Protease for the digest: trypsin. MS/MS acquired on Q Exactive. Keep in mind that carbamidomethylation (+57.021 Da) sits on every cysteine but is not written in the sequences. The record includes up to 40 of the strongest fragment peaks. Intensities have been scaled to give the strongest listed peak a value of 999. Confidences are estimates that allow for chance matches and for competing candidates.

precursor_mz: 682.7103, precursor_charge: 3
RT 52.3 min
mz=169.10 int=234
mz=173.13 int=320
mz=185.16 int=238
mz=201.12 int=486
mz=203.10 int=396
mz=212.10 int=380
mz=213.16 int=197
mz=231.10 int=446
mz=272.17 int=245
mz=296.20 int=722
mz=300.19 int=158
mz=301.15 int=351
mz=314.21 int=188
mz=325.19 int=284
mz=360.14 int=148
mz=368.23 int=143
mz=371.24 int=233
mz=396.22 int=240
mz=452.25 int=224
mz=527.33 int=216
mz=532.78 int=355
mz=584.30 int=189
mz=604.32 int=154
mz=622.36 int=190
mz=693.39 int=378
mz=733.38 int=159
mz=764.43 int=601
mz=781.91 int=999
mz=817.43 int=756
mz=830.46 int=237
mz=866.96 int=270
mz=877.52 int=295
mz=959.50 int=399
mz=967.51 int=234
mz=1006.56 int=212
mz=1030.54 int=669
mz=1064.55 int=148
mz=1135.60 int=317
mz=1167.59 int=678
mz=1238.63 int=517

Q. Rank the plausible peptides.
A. LSLVAPNIAHAEATMGVVPR, 0.99

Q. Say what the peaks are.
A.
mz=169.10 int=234 [internal AP]
mz=173.13 int=320 [a2]
mz=185.16 int=238 [internal LV-CO]
mz=201.12 int=486 [b2]
mz=203.10 int=396 [n/a]
mz=212.10 int=380 [internal PN]
mz=213.16 int=197 [internal LV]
mz=231.10 int=446 [n/a]
mz=272.17 int=245 [y2]
mz=296.20 int=722 [b3-H2O]
mz=300.19 int=158 [internal SLV]
mz=301.15 int=351 [n/a]
mz=314.21 int=188 [b3]
mz=325.19 int=284 [internal PNI]
mz=360.14 int=148 [n/a]
mz=368.23 int=143 [n/a]
mz=371.24 int=233 [n/a]
mz=396.22 int=240 [internal APNI]
mz=452.25 int=224 [n/a]
mz=527.33 int=216 [y5]
mz=532.78 int=355 [n/a]
mz=584.30 int=189 [y11++]
mz=604.32 int=154 [internal PNIAHA]
mz=622.36 int=190 [n/a]
mz=693.39 int=378 [n/a]
mz=733.38 int=159 [y14++]
mz=764.43 int=601 [n/a]
mz=781.91 int=999 [y15++]
mz=817.43 int=756 [y16++]
mz=830.46 int=237 [y8]
mz=866.96 int=270 [y17++]
mz=877.52 int=295 [n/a]
mz=959.50 int=399 [y9]
mz=967.51 int=234 [n/a]
mz=1006.56 int=212 [n/a]
mz=1030.54 int=669 [y10]
mz=1064.55 int=148 [n/a]
mz=1135.60 int=317 [n/a]
mz=1167.59 int=678 [y11]
mz=1238.63 int=517 [y12]
Looks chimeric with: TEEELAAAVFGTK [z=2] - b2 231.10, b3 360.14, y4 452.25, y6 622.36, y7 693.39, y8 764.43, y9 877.52, y10 1006.56, y11 1135.60